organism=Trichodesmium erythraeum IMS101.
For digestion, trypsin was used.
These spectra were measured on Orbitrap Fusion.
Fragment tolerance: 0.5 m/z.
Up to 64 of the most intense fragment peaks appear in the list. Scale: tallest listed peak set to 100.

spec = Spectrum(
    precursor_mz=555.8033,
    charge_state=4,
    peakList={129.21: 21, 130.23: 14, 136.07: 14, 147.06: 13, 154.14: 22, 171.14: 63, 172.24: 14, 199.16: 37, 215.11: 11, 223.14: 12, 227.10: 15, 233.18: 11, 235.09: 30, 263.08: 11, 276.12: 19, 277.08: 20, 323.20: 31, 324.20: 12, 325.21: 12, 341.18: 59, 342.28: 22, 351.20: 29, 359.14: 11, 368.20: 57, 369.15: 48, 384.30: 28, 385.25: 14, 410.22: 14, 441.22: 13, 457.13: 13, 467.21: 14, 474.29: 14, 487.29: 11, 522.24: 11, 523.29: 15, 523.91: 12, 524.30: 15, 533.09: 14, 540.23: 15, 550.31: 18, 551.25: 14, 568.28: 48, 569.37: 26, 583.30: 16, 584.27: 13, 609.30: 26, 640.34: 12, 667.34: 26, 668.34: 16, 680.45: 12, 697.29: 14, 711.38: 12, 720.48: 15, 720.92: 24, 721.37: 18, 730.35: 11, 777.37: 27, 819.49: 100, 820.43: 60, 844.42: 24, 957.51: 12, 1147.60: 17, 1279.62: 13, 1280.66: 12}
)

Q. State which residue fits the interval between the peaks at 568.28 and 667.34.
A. Peak-to-peak difference 99.06; matches valine (V), residue mass 99.07.

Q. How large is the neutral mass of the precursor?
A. 2219.184 Da. Working: subtract the proton mass 1.00728 from the m/z, then multiply by 4.

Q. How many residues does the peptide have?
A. 19 amino acid residues.

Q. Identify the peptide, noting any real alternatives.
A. RPVNTVFQSYALFNHLSVK
Confidence in the match: 98%
Alternatives: none

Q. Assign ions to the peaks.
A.
  129.21 a1 or y1-H2O
  136.07 immonium Y
  147.06 y1
  467.21 b4
  550.31 b5-H2O
  568.28 b5
  583.30 y5
  640.34 y11^2
  667.34 b6
  697.29 y6
  777.37 y13^2
  819.49 b14^2
  844.42 y7
  957.51 y8

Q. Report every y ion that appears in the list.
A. y1, y5, y6, y7, y8, y11 and y13.

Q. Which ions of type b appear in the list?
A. b4, b5, b6 and b14.

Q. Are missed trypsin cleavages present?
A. None present.

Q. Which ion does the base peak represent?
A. m/z 819.49: b14^2, the first 14 residues (RPVNTVFQSYALFN), charge 2+.